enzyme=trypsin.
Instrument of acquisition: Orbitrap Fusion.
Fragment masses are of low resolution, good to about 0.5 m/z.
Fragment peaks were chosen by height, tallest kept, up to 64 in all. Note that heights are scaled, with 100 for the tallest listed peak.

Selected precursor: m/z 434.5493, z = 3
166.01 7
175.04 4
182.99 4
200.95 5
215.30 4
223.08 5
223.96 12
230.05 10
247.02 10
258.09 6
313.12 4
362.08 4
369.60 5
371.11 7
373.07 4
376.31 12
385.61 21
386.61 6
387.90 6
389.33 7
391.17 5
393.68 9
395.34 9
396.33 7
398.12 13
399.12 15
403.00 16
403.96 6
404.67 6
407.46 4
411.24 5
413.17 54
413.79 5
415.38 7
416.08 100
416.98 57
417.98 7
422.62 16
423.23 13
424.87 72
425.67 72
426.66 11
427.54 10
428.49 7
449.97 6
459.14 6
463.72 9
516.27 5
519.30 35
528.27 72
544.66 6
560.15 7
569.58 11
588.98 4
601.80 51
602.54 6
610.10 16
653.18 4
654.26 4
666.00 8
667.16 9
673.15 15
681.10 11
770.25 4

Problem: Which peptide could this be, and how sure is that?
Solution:
1. VM[+15.9949]ELC[+57.0215]HIAANK - secure, 99%

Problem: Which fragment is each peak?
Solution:
247.02  b2
393.68  b6^2+
403.00  y4
403.96  y4 isotope
463.72  y8^2+
516.27  y5
528.27  y9^2+
601.80  y10^2+
653.18  y6

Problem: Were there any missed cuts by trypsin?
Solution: It has none.

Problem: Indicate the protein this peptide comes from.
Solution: Serine hydroxymethyltransferase (KP509_37G044200, A0A8T2Q8E3), residues 410 to 420; it is shared, with other genes numbering 1.

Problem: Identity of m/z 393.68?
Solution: m/z 393.68 is due to b6^2+, that is, the first 6 residues (VMELCH), charge 2+.